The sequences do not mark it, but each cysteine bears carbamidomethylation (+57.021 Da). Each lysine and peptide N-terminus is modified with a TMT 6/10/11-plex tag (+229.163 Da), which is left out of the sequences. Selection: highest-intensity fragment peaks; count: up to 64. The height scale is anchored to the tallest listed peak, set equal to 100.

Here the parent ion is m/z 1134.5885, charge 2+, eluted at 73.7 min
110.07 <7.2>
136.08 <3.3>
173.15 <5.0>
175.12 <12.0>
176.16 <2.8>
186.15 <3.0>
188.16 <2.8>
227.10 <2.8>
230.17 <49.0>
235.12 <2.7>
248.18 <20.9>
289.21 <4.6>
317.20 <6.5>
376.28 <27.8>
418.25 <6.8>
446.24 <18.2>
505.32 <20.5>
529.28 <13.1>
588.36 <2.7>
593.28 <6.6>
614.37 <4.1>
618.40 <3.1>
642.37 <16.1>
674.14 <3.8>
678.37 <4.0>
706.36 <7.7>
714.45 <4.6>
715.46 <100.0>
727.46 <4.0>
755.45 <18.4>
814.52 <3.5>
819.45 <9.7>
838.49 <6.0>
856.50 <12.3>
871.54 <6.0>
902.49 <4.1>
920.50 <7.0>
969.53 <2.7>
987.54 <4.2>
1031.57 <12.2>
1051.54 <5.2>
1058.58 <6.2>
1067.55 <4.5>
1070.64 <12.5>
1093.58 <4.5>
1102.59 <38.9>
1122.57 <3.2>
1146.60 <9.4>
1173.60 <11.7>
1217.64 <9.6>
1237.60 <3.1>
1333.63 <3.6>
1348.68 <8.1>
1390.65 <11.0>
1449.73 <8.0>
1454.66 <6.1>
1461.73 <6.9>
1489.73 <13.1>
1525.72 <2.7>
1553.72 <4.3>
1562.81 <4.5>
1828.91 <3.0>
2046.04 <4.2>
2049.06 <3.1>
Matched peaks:
376.28 → y1 +K
505.32 → y2 +E
618.40 → y3 +I
715.46 → y4 +P
814.52 → y5 +V
871.54 → y6 +G
1031.57 → y7 +C
1146.60 → y8 +D
1217.64 → y9 +A
1348.68 → y10 +M
1449.73 → y11 +T
1562.81 → y12 +L
317.20 → b1 +S
446.24 → b2 +E
593.28 → b3 +M[Oxidation]
706.36 → b4 +L
819.45 → b5 +L
920.50 → b6 +T
1051.54 → b7 +M
1122.57 → b8 +A
1237.60 → b9 +D
1454.66 → b11 +CG
1553.72 → b12 +V
529.28 → b3-CH4SO
642.37 → b4-CH4SO
755.45 → b5-CH4SO
856.50 → b6-CH4SO
902.49 → b6-H2O
987.54 → b7-CH4SO
1058.58 → b8-CH4SO
1173.60 → b9-CH4SO
1333.63 → b10-CH4SO
1390.65 → b11-CH4SO
1489.73 → b12-CH4SO
1828.91 → b15-CH4SO
289.21 → a1
418.25 → a2
678.37 → a4
1525.72 → a12
1102.59 → p-CH4SO^2
230.17 → tag ion
First choice: SEM[Oxidation]LLTMADCGVPIEK - 0.99
Modifications: oxidation on M3
Chemical formula: C91[13C]8H168N20[15N]2O31S3
Precursor mass error: +0.3 ppm
Share of listed intensity explained: 80%
Backbone bonds with an ion: 15 of 15
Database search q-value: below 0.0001
Measured neutral mass: 2267.162 Da

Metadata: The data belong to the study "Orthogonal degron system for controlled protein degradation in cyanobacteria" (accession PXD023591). In terms of species, the sample is from Synechococcus elongatus PCC 7942 = FACHB-805. Acetone precipitation, TFE-assisted reduction/alkylation, trypsin/LysC digestion, C18 StageTip cleanup, TMT labelling and pooling; nanoLC C18 125-min gradient on Q Exactive HF-X, top-15 HCD DDA. Conditions of this sample: strain: PCC 7942; method: TMT labelling, nanoLC-MS/MS Q Exactive HF-X, HCD DDA; mixed conditions: uninduced, 2 h induced, 4 h induced degron system (3 replicates each). The digesting enzyme was trypsin.